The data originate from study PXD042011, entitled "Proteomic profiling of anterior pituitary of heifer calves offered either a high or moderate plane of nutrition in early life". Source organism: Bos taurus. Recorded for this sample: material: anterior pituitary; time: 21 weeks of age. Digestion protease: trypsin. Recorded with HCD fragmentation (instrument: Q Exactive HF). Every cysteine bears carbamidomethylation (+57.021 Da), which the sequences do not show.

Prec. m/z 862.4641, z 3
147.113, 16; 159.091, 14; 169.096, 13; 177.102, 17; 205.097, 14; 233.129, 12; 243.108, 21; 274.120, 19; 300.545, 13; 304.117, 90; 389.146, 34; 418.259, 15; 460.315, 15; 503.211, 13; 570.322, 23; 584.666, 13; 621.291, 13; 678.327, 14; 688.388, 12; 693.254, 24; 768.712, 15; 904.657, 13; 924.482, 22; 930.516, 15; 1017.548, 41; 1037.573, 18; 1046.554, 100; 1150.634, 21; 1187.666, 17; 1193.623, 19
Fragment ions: 147.11 is y1; 460.32 is y4; 1046.55 is y9; 1193.62 is y10; 924.48 is b8; 1037.57 is b9
Shortlist: {"LSQERPNVLLNQFPCESLLTVK": "90%"}
Modifications: only the fixed ones
Formula: C114H189N31O35S
Calculated mass: 2584.3683 Da
Mass error: +0.8 ppm
Intensity explained: 28%
Cleavages seen: 6 of 21
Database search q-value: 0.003
Organism: Bos taurus
Neutral mass: 2584.370 Da